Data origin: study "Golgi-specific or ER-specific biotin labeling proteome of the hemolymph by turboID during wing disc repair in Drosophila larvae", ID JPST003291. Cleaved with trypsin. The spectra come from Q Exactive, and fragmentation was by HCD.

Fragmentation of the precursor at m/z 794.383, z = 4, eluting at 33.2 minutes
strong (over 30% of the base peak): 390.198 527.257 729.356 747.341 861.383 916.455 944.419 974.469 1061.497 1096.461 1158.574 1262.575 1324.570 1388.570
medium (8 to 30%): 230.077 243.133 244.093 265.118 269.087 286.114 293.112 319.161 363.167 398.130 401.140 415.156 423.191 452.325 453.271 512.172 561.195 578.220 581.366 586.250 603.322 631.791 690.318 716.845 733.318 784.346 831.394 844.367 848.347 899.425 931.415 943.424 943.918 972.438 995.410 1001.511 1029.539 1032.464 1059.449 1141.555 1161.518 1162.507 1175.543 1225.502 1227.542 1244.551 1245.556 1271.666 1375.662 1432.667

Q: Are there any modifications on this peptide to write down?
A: No, none to report.

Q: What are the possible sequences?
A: NGNEYKPLIEIQDNNGISNSINGYHADGK
ID confidence: 0.99

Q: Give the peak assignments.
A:
y_3 319.161
y_4 390.198
y_5 527.257
y_6 690.318
y_7 747.341
y_8 861.383
y_9 974.469
y_10 1061.497
y_11 1175.543
y_12 1262.575
y_12²⁺ 631.791
y_13 1375.662
y_14²⁺ 716.845
b_3 286.114
b_4 415.156
b_5 578.220
b_8 916.455
b_9 1029.539
b_10 1158.574
b_11 1271.666
y_12-NH3 1245.556
y_18-H2O²⁺ 943.424
y_18-NH3²⁺ 943.918
b_3-NH3 269.087
b_4-NH3 398.130
b_5-NH3 561.195
b_8-NH3 899.425
b_10-NH3 1141.555
internal-DN 230.077
internal-IE 243.133
internal-NE 244.093
internal-EY-CO 265.118
internal-EY 293.112
internal-DNNG 401.140
internal-KPLI 452.325
internal-PLIE 453.271
y_18-NH3²⁺ 13C 944.419
Likely co-fragmented peptide: AQYETFDFYM(ox)EK (2+), giving b_3 363.167, y_3 423.191, y_4 586.250, y_5 733.318, y_6 848.347, y_8 1096.461, y_9 1225.502, y_10 1388.570